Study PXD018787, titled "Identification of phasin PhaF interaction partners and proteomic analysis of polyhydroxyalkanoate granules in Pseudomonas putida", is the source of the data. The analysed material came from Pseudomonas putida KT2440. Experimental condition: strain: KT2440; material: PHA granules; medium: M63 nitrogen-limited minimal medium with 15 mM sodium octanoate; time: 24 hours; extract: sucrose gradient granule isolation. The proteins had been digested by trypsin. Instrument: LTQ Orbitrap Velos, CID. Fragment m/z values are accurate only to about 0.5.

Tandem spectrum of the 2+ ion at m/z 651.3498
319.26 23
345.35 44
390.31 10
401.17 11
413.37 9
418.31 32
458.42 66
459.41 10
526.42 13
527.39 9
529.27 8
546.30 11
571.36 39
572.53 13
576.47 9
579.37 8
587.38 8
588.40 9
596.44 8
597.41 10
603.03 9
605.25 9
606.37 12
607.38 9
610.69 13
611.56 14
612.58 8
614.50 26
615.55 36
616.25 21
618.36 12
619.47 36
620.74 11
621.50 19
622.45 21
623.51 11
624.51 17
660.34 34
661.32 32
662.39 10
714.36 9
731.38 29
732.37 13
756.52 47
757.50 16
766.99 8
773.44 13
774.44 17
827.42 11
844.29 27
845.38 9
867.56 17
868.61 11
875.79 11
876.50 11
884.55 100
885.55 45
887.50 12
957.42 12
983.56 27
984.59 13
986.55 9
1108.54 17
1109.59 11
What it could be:
1) (+57.02)-M(+15.99)NVQNAILGLR: 0.65
Precursor neutral mass: 1300.685 Da
Peak assignments:
b2	319.26
y3	345.35
a3	390.31
b3-NH3	401.17
b3	418.31
y4	458.42
y4 isotope	459.41
b4-NH3	529.27
b4	546.30
y5	571.36
y5 isotope	572.53
b5	660.34
b6-NH3	714.36
b6	731.38
b6 isotope	732.37
y7	756.52
y7 isotope	757.50
b7-NH3	827.42
b7	844.29
b7 isotope	845.38
y8	884.55
y8 isotope	885.55
b8	957.42
y9	983.56
y9 isotope	984.59